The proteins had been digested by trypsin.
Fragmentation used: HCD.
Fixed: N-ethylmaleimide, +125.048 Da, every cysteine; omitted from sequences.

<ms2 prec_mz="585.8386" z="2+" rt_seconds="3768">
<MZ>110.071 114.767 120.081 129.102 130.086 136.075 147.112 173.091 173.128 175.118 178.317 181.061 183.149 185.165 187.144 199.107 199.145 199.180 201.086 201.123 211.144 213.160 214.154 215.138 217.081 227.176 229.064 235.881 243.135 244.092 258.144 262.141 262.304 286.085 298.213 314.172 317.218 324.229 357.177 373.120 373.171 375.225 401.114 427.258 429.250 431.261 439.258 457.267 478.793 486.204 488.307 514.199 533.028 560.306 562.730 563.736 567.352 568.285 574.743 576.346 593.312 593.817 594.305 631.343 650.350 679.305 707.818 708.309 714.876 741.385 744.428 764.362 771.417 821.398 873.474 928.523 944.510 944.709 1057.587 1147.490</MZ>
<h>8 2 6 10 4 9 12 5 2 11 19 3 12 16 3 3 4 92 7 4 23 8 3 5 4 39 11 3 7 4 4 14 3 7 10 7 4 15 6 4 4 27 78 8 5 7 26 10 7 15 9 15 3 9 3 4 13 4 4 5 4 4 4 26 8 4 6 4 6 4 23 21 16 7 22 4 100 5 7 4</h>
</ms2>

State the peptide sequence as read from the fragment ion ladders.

The 2+ precursor at m/z 585.8386 corresponds to a neutral mass of 1169.663 Da.

y series, C-terminal residue first, counted from water plus a proton (19.018):
y1 147.112: +128.094 = K
y3 317.218: +170.106 = a gap consistent with A + V, or G + L/I
y4 431.261: +114.043 = N
y5 560.306: +129.045 = E
y6 631.343: +71.037 = A
y7 744.428: +113.085 = L/I
y8 873.474: +129.046 = E
y9 944.510: +71.036 = A
y10 1057.587: +113.077 = L/I
Delta mass, final y ion to intact peptide (MH+): 113.08 = L/I

Starting from a proton (1.007), the b series reads from the N-terminus:
b2 227.176: +226.169 = maybe L/I + L/I
b3 298.213: +71.037 = A
b4 427.258: +129.045 = E

What the steps support is LLAELAEN[170.106 Da]K; they leave the rest open. Mass does not tell L from I, so L stands for either.

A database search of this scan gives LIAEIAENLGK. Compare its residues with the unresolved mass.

The gap of 170.106 is LG, calculated 170.106.
Calculated mass 1169.666 Da; observed 1169.663 Da.

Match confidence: 99%
Identified fragments:
- y(1)-H2O+, 129.102
- y(1)-NH3+, 130.086
- y(1)+, 147.112
- a(2)+, 199.180
- b(2)+, 227.176
- b(3)+, 298.213
- internal-IAE, 314.172
- y(3)+, 317.218
- internal-ENL, 357.177
- b(4)+, 427.258
- y(4)+, 431.261
- y(5)+, 560.306
- y(6)+, 631.343
- y(7)+, 744.428
- y(8)+, 873.474
- y(9)+, 944.510
- y(10)+, 1057.587